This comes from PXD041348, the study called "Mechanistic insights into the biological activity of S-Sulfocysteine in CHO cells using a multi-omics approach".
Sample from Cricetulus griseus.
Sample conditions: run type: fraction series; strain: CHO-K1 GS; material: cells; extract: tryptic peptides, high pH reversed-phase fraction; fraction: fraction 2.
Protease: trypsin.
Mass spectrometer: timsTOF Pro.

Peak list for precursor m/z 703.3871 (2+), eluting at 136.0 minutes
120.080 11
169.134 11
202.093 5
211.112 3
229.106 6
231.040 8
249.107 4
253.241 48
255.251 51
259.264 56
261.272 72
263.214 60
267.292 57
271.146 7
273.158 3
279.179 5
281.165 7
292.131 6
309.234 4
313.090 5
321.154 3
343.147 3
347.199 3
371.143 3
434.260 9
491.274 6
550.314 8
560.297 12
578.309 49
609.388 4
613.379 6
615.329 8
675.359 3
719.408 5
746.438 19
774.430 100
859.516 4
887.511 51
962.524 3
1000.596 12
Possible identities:
1. (tmtpro)-EGSPVLLNC(cam)L (99%)
Molecular formula: C55[13C]7H105N13[15N]2O19S; Mass error: -0.8 ppm; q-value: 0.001; Observed mass: 1404.760 Da; Stretches of unproven order: C9-L10
What each peak is: b5 at 774.430, b6 at 887.511, b3 at 578.309, a5 at 746.438, b3-H2O at 560.297, b7 at 1000.596, b1 at 434.260, a3 at 550.314, y2 at 292.131, b2 at 491.274, a6 at 859.516, b4 at 675.359